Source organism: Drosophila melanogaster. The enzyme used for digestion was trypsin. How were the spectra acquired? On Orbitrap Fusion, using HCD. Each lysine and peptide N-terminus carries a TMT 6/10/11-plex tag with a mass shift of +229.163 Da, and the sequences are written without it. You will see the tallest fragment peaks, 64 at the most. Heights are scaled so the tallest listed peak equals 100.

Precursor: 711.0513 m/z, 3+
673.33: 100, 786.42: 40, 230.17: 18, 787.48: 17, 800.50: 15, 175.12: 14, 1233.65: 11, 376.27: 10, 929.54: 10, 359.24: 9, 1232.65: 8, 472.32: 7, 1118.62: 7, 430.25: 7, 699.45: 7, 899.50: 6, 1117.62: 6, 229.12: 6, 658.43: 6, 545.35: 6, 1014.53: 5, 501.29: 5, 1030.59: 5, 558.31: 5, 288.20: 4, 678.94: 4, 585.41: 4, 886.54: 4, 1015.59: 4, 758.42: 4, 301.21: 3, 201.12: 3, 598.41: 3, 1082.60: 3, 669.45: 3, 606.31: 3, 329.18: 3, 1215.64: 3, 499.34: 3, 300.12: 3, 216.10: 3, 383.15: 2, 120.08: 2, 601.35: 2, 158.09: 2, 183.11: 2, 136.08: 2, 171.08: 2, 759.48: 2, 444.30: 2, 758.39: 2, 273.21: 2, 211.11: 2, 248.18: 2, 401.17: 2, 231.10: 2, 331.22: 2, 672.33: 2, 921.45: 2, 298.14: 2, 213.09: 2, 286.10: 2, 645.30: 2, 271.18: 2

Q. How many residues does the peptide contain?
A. The peptide has 18 residues.

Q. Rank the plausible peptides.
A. AEAGDIIDSTETNLIALR
Match confidence: 0.99

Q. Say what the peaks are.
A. 158.09 is y1-NH3 | 175.12 is y1 | 201.12 is internal-DI-CO | 213.09 is internal-TE-H2O | 216.10 is internal-TN | 229.12 is internal-DI | 230.17 is whole tag | 231.10 is internal-TE | 271.18 is y2-NH3 | 273.21 is a1 | 288.20 is y2 | 301.21 is b1 | 329.18 is internal-TNL | 359.24 is y3 | 430.25 is b2 | 472.32 is y4 | 501.29 is b3 | 558.31 is b4 | 585.41 is y5 | 673.33 is b5 | 699.45 is y6 | 758.42 is a6 | 786.42 is b6 | 800.50 is y7 | 899.50 is b7 | 929.54 is y8 | 1014.53 is b8 | 1030.59 is y9 | 1117.62 is y10 | 1118.62 is y10 isotope | 1232.65 is y11 | 1233.65 is y11 isotope

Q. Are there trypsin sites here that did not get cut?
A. None present.

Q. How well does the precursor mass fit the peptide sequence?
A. Calculation gives m/z 711.0530, hence an error of -2.4 ppm.

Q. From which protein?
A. Pre-mRNA-splicing factor CWC22 homolog (ncm, Q9VJ87), residues 695 to 712.